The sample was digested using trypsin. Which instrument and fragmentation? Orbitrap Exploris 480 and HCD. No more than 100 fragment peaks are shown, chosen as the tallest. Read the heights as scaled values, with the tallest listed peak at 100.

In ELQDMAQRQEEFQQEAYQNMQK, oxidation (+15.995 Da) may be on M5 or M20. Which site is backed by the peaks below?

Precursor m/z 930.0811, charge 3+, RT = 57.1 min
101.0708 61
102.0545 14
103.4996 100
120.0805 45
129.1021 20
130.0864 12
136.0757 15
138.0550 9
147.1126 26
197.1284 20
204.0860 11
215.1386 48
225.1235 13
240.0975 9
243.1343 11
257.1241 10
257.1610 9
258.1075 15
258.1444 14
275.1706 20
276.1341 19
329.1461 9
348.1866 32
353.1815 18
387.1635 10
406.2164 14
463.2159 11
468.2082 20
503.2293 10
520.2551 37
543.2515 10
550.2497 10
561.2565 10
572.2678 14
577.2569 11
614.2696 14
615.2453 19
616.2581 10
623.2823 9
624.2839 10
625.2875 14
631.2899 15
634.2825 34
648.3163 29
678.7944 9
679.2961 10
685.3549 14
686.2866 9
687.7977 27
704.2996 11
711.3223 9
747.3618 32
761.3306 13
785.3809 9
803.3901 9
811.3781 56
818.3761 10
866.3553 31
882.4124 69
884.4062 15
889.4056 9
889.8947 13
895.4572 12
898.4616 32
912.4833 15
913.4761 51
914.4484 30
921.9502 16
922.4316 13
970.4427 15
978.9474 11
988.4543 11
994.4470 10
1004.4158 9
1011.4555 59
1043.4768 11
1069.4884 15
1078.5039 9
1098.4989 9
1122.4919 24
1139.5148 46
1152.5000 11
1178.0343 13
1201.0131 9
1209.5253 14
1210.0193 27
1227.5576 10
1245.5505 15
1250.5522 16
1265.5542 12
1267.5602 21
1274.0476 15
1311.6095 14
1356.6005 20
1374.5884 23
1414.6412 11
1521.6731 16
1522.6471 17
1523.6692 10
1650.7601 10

Fits M5, not M20: y6 at 811.3781, y7 at 882.4124 and y8 at 1011.4555. Site = M5; peptide = ELQDM(ox)AQRQEEFQQEAYQNMQK.

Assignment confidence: high
Fragment ions: imm(Q) 101.0708, a1 102.0545, imm(F) 120.0805, y1-H2O 129.1021, y1-NH3 130.0864, imm(Y) 136.0757, y1 147.1126, a2 215.1386, b2-H2O 225.1235, int. QE-H2O 240.0975, b2 243.1343, int. QQ 257.1241, y2-H2O 257.1610, int. QE 258.1075, y2-NH3 258.1444, y2 275.1706, int. FQ 276.1341, int. QEA 329.1461, b3-H2O 353.1815, y3 406.2164, b4-H2O 468.2082, y4-NH3 503.2293, y4 520.2551, int. RQEE 543.2515, b9-NH3++ 550.2497, y9-H2O++ 561.2565, b10-H2O++ 614.2696, b5-H2O 615.2453, b10++ 623.2823, y10-H2O++ 625.2875, y5-NH3 631.2899, y10++ 634.2825, y5 648.3163, b11-H2O++ 678.7944, b11-NH3++ 679.2961, b6-H2O 686.2866, b11++ 687.7977, b6 704.2996, b12++ 761.3306, y6 811.3781, y7 882.4124, b14++ 889.4056, b8-H2O 970.4427, y15++ 978.9474, b8 988.4543, y8-NH3 994.4470, y8 1011.4555, y17-H2O++ 1069.4884, y17++ 1078.5039, b9-H2O 1098.4989, y9-NH3 1122.4919, y9 1139.5148, y19-NH3++ 1201.0131, y19++ 1209.5253, y19++ iso1 1210.0193, b10-H2O 1227.5576, b10 1245.5505, y10-NH3 1250.5522, y10 1267.5602, b11-H2O 1356.6005, b11 1374.5884, y11 1414.6412, b12 1521.6731